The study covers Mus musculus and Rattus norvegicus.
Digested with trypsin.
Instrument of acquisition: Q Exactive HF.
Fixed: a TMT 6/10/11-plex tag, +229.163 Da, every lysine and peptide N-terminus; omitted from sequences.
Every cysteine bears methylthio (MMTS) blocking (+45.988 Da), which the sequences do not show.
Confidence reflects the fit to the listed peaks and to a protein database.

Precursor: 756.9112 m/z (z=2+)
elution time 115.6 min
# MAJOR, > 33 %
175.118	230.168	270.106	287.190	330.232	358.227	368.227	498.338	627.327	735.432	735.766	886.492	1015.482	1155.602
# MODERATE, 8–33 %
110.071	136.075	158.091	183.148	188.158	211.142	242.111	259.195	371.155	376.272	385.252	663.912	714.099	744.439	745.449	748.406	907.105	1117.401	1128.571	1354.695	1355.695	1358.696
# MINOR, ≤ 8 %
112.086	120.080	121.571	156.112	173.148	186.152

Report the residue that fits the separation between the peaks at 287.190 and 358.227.
The step is 71.037; alanine (A) has residue mass 71.037 and matches it.

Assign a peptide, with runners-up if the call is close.
GAPGDTSAELPLR
P(correct): 99%

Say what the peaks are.
whole tag at 230.168 | b2 at 358.227 | b5 at 627.327 | y4 at 498.338 | int PGD at 270.106 | b1 at 287.190 | b9 at 1015.482 | a2 at 330.232 | y11 at 1155.602 | y8 at 886.492 | y3-NH3 at 368.227 | y1 at 175.118 | int LP-CO at 183.148 | a1 at 259.195 | int LP at 211.142 | b10 at 1128.571 | int PGDT at 371.155 | y1-NH3 at 158.091 | y3 at 385.252 | imm(R-NH3) at 112.086

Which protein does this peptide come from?
Alpha-ketoglutarate-dependent dioxygenase alkB homolog 3 (Alkbh3, Q5XIC8, Rattus norvegicus), residues 283 to 295.

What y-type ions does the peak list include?
y1, y3, y4, y8 and y11.

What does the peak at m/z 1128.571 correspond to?
The m/z 1128.571 peak is b10, meaning the first 10 residues (GAPGDTSAEL), charge 1+.